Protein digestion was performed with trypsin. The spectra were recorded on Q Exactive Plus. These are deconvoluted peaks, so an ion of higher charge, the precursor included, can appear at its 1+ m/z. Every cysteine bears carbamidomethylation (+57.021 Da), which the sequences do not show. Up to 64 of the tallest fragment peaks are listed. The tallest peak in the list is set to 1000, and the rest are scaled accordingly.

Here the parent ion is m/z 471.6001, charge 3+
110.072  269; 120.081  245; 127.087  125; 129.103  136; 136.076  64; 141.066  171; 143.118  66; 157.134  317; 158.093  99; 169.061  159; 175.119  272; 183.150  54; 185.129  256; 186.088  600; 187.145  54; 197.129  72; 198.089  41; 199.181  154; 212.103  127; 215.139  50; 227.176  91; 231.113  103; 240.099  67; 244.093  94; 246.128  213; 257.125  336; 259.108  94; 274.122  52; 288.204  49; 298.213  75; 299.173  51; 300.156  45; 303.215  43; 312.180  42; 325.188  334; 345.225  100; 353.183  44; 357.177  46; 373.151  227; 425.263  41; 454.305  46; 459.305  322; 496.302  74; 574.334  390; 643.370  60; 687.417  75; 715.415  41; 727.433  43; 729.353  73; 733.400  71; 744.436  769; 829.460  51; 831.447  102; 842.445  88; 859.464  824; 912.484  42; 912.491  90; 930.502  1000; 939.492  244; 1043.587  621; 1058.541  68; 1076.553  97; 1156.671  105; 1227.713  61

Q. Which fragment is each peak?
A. 157.134 int(AL-CO), 158.093 a2, 169.061 b2-NH3, 175.119 y1, 185.129 int(AL), 186.088 b2, 199.181 int(LL-CO), 227.176 int(LL), 240.099 b3-NH3, 244.093 int(AN[+0.9840]G), 257.125 b3, 298.213 int(ALL), 299.173 int(NAL), 300.156 int(LAN[+0.9840]), 303.215 y2, 353.183 b4-NH3, 357.177 int(LAN[+0.9840]G), 459.305 y4, 574.334 y5, 687.417 y6, 744.436 y7, 842.445 y8-NH3, 859.464 y8, 912.491 y9-H2O, 930.502 y9, 1043.587 y10, 1156.671 y11, 1227.713 y12

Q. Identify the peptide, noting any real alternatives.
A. ANALLAN[+0.9840]GLDGVKR
Assignment confidence: 0.99

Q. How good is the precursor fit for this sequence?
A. Calculation gives m/z 471.6001, hence an error of +0.1 ppm.

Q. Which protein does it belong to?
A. Phosphoglucomutase (pgm, A0A7H8UJR2), residues 177 to 190.

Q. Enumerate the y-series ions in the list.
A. y1, y2, y4, y5, y6, y7, y8, y9, y10, y11 and y12.

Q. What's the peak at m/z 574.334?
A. It is y5 at m/z 574.334: the last 5 residues (DGVKR), charge 1+.